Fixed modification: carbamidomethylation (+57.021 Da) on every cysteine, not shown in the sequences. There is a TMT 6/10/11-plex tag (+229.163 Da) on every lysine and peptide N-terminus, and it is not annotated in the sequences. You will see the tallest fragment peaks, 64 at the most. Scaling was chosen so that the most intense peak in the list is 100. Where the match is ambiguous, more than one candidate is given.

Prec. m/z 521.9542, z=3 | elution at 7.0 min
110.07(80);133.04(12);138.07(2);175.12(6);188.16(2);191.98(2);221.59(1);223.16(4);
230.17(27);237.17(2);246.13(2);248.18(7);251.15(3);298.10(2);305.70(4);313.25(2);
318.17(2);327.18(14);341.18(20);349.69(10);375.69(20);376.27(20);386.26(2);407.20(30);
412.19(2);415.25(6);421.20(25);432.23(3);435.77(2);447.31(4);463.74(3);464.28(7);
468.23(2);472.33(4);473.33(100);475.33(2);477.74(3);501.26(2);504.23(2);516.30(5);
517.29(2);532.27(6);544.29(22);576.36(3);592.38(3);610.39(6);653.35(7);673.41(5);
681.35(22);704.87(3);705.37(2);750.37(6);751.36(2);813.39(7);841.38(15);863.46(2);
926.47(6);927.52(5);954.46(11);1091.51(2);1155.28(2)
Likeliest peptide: GQEHCLHPK, secure, 99%
PTMs: only the fixed ones
Chemical formula: C62[13C]8H112N18[15N]2O18S
Precursor mass error: +0.9 ppm
Cleavages seen: 7 of 8
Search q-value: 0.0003
From protein: C-X-C motif chemokine 14 (CXCL14, O95715)
Observed mass: 1562.841 Da
Stretches of unproven order: G1-Q2
Peak assignments: Imm-H 110.07; Imm-C(cam) 133.04; LH-CO internal 223.16; intact tag 230.17; y2²⁺ 237.17; LH internal 251.15; HC internal 298.10; y3²⁺ 305.70; b4²⁺ 341.18; y1 376.27; b5-H2O²⁺ 412.19; b2 415.25; b5²⁺ 421.20; y2 473.33; b6²⁺ 477.74; a3 516.30; b3 544.29; y3-H2O 592.38; y3 610.39; a4 653.35; b4 681.35; a5 813.39; b5 841.38; a6 926.47; b6 954.46

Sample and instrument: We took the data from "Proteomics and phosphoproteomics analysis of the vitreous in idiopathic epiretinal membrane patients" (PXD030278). Biological source: Homo sapiens. Experimental condition: material: vitreous humor. Digestion: trypsin. Acquired on Orbitrap Exploris 480 with HCD.